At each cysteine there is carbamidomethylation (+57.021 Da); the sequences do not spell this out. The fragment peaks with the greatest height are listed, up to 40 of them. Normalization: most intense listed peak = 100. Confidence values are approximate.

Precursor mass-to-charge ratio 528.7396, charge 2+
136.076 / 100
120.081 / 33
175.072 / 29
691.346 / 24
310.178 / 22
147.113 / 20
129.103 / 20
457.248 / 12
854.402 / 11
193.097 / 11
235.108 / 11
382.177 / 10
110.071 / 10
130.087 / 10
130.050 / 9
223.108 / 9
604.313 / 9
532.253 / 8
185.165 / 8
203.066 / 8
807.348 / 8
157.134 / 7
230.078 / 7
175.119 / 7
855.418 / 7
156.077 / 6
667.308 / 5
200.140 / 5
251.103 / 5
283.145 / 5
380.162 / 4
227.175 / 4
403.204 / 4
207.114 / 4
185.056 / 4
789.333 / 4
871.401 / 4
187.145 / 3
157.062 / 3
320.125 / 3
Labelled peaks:
m/z 120.081: imm(F)
m/z 129.103: y1-18
m/z 130.087: y1-17
m/z 136.076: imm(Y)
m/z 147.113: y1
m/z 175.072: a2
m/z 185.056: b2-18
m/z 203.066: b2
m/z 207.114: internal SF-28
m/z 223.108: internal SY-28
m/z 235.108: internal SF
m/z 251.103: internal SY
m/z 310.178: y2
m/z 382.177: internal SFF
m/z 457.248: y3
m/z 604.313: y4
m/z 691.346: y5
m/z 854.402: y6
Candidate: DSYSFFYK [99%]
Precursor error: +4.4 ppm
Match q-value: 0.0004
Order not shown by the fragments: D1-S2

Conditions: The digest was prepared with trypsin. Fragmentation: HCD.